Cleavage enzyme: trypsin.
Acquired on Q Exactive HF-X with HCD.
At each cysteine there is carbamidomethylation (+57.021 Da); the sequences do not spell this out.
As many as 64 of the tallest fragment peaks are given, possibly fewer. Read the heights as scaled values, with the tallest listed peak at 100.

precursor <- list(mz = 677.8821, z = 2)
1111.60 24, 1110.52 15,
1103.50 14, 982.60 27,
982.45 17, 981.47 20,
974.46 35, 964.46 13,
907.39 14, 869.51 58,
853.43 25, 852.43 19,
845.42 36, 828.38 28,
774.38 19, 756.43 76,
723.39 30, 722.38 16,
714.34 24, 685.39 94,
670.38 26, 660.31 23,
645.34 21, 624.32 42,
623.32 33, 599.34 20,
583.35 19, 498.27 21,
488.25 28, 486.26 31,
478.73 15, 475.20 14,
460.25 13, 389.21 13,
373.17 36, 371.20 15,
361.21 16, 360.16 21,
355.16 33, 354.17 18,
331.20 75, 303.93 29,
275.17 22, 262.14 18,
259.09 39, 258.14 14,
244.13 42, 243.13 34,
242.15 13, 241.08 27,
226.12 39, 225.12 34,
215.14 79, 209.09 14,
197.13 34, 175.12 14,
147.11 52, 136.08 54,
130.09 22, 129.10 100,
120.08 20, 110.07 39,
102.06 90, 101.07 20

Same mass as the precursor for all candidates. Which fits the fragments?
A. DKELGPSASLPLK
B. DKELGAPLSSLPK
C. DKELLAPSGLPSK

C, which is DKELLAPSGLPSK.

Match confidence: 99%
Marked peaks: y1 (147.11), y3 (331.20), y7 (685.39), y8 (756.43), y9 (869.51), y10 (982.60), b2 (244.13), b3 (373.17), b4 (486.26), b5 (599.34), b6 (670.38), y1-H2O (129.10), y1-NH3 (130.09), b2-H2O (226.12), b3-H2O (355.16), int. SGL (258.14), imm. E (102.06)